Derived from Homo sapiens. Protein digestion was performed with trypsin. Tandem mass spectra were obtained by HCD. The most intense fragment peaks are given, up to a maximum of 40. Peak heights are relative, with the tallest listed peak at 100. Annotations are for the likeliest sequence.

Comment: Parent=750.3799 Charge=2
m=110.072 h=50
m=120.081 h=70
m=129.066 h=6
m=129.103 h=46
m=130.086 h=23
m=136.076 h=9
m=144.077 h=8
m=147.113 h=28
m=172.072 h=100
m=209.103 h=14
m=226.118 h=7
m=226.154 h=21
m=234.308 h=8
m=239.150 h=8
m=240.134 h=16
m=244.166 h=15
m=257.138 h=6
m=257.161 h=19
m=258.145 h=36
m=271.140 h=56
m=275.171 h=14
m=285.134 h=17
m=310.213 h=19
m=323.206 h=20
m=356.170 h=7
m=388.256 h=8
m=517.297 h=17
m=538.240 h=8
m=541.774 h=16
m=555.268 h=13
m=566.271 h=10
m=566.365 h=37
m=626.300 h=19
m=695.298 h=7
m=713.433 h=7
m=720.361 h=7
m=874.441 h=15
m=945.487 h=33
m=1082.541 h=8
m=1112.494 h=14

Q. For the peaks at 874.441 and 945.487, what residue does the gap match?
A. A gap of 71.046 fits alanine (A), residue mass 71.037.

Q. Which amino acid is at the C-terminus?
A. K = lysine.

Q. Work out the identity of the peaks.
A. 147.11: y1 +K, 275.17: y2 +Q, 388.26: y3 +L, 517.30: y4 +E, 874.44: y7 +LED, 945.49: y8 +A, 1082.54: y9 +H, 541.77: y9++, 172.07: b1 +[Carbamyl]-Q, 271.14: b2 +V, 555.27: b4 +FH, 626.30: b5 +A, 1112.49: b9, 129.10: y1-H2O, 130.09: y1-NH3, 257.16: y2-H2O, 258.15: y2-NH3, 538.24: b4-NH3, 144.08: a1, 209.10: internal HA, 257.14: internal FH-CO, 285.13: internal FH, 356.17: internal FHA, 110.07: immonium H, 120.08: immonium F

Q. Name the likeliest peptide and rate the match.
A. [Carbamyl]-QVFHALEDELQK (99%)